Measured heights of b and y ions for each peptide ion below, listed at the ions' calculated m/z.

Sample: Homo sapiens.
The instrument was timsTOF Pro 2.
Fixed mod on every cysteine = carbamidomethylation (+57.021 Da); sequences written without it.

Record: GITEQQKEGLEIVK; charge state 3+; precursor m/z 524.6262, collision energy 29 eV
mz[359.265] = 80 y3
mz[458.279] = 61 y8++
mz[488.308] = 68 y4
mz[522.308] = 74 y9++
mz[586.338] = 61 y10++
mz[601.392] = 50 y5
mz[650.859] = 100 y11++
mz[658.413] = 16 y6
mz[701.383] = 66 y12++
mz[787.456] = 43 y7
mz[914.458] = 36 b8
mz[915.551] = 35 y8
mz[1043.609] = 62 y9

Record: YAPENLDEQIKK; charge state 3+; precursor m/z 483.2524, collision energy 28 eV
mz[275.208] = 100 y2
mz[388.292] = 78 y3
mz[494.277] = 80 y8++
mz[516.350] = 89 y4
mz[558.798] = 91 y9++
mz[575.246] = 38 b5
mz[607.325] = 93 y10++
mz[642.843] = 78 y11++
mz[645.393] = 51 y5
mz[688.330] = 24 b6
mz[760.420] = 87 y6
mz[873.504] = 58 y7
mz[987.547] = 66 y8
mz[1116.589] = 37 y9

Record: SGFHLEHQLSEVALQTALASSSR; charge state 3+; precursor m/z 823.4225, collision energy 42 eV
mz[349.183] = 77 y3
mz[436.215] = 77 y4
mz[468.720] = 46 b8++
mz[507.252] = 37 y5
mz[542.272] = 37 b5
mz[568.778] = 100 b10++
mz[620.336] = 31 y6
mz[633.299] = 58 b11++
mz[691.373] = 52 y7
mz[718.352] = 60 b13++
mz[766.918] = 83 y15++
mz[792.421] = 48 y8
mz[808.374] = 33 b7
mz[920.480] = 74 y9
mz[936.432] = 40 b8
mz[1033.564] = 51 y10
mz[1104.601] = 17 y11
mz[1136.548] = 95 b10
mz[1203.669] = 67 y12
mz[1265.591] = 31 b11
mz[1332.712] = 29 y13
mz[1364.659] = 31 b12

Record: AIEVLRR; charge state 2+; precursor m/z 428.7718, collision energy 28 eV
mz[185.128] = 63 b2
mz[314.171] = 56 b3
mz[413.239] = 36 b4
mz[444.304] = 41 y3
mz[526.324] = 54 b5
mz[543.373] = 41 y4
mz[672.415] = 100 y5
mz[682.425] = 46 b6
mz[785.499] = 28 y6

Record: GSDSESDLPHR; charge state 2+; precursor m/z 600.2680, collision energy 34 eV
mz[347.120] = 57 b4
mz[409.231] = 85 y3
mz[476.162] = 50 b5
mz[522.315] = 100 y4
mz[563.194] = 13 b6
mz[637.342] = 6 y5
mz[678.221] = 28 b7
mz[724.374] = 38 y6
mz[791.305] = 33 b8
mz[853.416] = 35 y7
mz[940.448] = 15 y8
mz[1025.417] = 36 b10
mz[1055.475] = 35 y9

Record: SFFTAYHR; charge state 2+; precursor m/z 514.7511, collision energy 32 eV
mz[235.108] = 30 b2
mz[312.178] = 59 y2
mz[382.176] = 48 b3
mz[475.241] = 26 y3
mz[483.224] = 47 b4
mz[546.278] = 100 y4
mz[554.261] = 19 b5
mz[647.326] = 81 y5
mz[794.394] = 81 y6
mz[854.383] = 22 b7
mz[941.463] = 32 y7

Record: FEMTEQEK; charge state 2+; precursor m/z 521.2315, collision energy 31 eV
mz[277.118] = 53 b2
mz[404.214] = 47 y3
mz[509.206] = 11 b4
mz[533.257] = 23 y4
mz[634.304] = 54 y5
mz[765.345] = 100 y6
mz[766.308] = 16 b6
mz[894.387] = 39 y7
mz[895.350] = 25 b7

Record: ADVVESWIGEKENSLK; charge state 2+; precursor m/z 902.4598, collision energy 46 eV
mz[260.197] = 48 y2
mz[286.140] = 49 b3
mz[385.208] = 40 b4
mz[461.272] = 79 y4
mz[514.251] = 67 b5
mz[590.314] = 36 y5
mz[601.283] = 38 b6
mz[718.409] = 48 y6
mz[787.362] = 56 b7
mz[847.452] = 56 y7
mz[900.446] = 93 b8
mz[904.473] = 100 y8
mz[1017.557] = 52 y9
mz[1086.510] = 48 b10
mz[1203.637] = 42 y10
mz[1290.669] = 26 y11
mz[1419.711] = 7 y12

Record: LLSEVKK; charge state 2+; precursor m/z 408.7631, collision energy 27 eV
mz[275.208] = 17 y2
mz[374.276] = 19 y3
mz[443.250] = 14 b4
mz[503.319] = 10 y4
mz[590.351] = 100 y5
mz[703.435] = 26 y6

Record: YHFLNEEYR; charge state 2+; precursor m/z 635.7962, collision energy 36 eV
mz[301.130] = 22 b2
mz[338.182] = 39 y2
mz[448.198] = 24 b3
mz[467.225] = 19 y3
mz[561.282] = 17 b4
mz[596.267] = 16 y4
mz[675.325] = 17 b5
mz[710.310] = 22 y5
mz[804.367] = 9 b6
mz[823.394] = 33 y6
mz[933.410] = 9 b7
mz[970.463] = 100 y7
mz[1107.522] = 8 y8

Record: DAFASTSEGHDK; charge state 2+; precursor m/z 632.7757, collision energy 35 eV
mz[405.177] = 91 b4
mz[585.263] = 80 y5
mz[672.295] = 25 y6
mz[773.342] = 56 y7
mz[860.374] = 98 y8
mz[931.412] = 100 y9
mz[1078.480] = 10 y10

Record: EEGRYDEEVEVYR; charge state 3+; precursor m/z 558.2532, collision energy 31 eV
mz[338.182] = 45 y2
mz[437.251] = 58 y3
mz[440.178] = 91 b7++
mz[472.215] = 12 b4
mz[504.699] = 42 b8++
mz[566.293] = 100 y4
mz[635.278] = 34 b5
mz[665.362] = 90 y5
mz[707.833] = 32 y11++
mz[750.305] = 33 b6
mz[772.355] = 61 y12++
mz[794.404] = 25 y6
mz[879.348] = 23 b7
mz[923.447] = 33 y7
mz[1008.391] = 85 b8
mz[1038.474] = 22 y8
mz[1107.459] = 25 b9
mz[1201.537] = 26 y9
mz[1236.501] = 25 b10

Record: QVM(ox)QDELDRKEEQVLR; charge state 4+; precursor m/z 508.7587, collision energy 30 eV
mz[387.271] = 71 y3
mz[529.309] = 100 y8++
mz[586.823] = 54 y9++
mz[643.365] = 97 y10++
mz[644.373] = 55 y5
mz[707.886] = 88 y11++
mz[765.400] = 65 y12++